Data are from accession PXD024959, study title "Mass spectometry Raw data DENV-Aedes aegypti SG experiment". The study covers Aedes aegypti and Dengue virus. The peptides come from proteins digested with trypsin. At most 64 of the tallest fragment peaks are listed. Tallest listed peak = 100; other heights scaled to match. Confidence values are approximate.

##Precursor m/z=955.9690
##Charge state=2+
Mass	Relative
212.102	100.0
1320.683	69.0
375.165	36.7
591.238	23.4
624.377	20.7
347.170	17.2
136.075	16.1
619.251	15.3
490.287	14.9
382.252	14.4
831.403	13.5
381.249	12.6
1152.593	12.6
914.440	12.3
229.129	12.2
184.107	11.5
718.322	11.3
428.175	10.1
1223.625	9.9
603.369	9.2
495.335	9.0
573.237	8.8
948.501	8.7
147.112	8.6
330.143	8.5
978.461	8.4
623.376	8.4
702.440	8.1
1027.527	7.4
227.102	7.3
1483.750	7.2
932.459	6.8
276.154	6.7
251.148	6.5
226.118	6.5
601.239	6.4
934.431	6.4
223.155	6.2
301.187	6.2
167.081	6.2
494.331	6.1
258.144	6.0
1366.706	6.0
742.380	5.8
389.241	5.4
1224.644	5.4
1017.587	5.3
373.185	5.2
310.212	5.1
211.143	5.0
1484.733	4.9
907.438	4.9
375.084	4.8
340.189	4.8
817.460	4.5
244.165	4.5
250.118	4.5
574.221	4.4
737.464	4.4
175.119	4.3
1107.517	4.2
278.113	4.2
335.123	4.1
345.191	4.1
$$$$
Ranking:
1. TDPNYPAGFMDVITIEK | 90%
PTMs: none
Elemental formula: C86H131N19O28S
Theoretical neutral mass: 1909.9132 Da
Matched intensity: 43%
Cleavages seen: 12 of 16
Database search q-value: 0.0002
Explained peaks: 147.112 -> y(1) +K | 276.154 -> y(2) +E | 389.241 -> y(3) +I | 490.287 -> y(4) +T | 603.369 -> y(5) +I | 702.440 -> y(6) +V | 817.460 -> y(7) +D | 948.501 -> y(8) +M | 1152.593 -> y(10) +GF | 1223.625 -> y(11) +A | 1320.683 -> y(12) +P | 1483.750 -> y(13) +Y | 742.380 -> y(13)(2+) | 428.175 -> b(4) | 591.238 -> b(5) +Y | 258.144 -> y(2)-H2O | 573.237 -> b(5)-H2O | 574.221 -> b(5)-NH3 | 226.118 -> PAG internal | 373.185 -> PAGF internal | 375.165 -> PNY internal | 619.251 -> PAGFMD internal | 136.075 -> imm Y